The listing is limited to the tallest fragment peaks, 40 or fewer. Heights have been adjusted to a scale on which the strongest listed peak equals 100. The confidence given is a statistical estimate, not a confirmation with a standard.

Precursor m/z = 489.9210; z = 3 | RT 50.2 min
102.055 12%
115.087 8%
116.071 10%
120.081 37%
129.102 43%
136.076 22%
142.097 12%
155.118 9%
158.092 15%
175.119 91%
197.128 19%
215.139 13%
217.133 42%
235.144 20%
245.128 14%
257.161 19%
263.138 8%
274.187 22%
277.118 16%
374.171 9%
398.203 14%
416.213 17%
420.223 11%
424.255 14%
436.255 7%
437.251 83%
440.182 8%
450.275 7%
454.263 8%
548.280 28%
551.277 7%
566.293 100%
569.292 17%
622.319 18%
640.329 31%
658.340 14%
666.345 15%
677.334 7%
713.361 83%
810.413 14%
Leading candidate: ELKTDAPFEYVR (confidence 99%)
Modified residues: none | Formula: C67H102N16O21 | Calculated mass: 1466.7405 Da | Precursor error: +0.4 ppm | Matched intensity: 80% | Bonds covered: 6 of 11 | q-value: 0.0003 | Protein: UDP-N-acetylglucosamine 1-carboxyvinyltransferase (murA, A0A0B6AJU0)
Peak identities: 102.055 a1; 120.081 immonium F; 136.076 immonium Y; 158.092 y1-17; 175.119 y1; 215.139 a2; 217.133 PF-28 internal; 235.144 YV-28 internal; 245.128 PF internal; 257.161 y2-17; 263.138 YV internal; 274.187 y2; 277.118 FE internal; 374.171 PFE internal; 416.213 KTDA internal; 420.223 y3-17; 437.251 y3; 440.182 FEY internal; 454.263 b4-18; 548.280 y4-18; 566.293 y4; 569.292 b5-18; 640.329 b6-18; 658.340 b6; 713.361 y5; 810.413 y6

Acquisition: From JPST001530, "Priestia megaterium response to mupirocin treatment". The sample was taken from Priestia megaterium NBRC 15308 = ATCC 14581. The sample: strain: NBRC 15308 (ATCC 14581). Cleavage enzyme: trypsin. The instrument in this experiment was Q Exactive.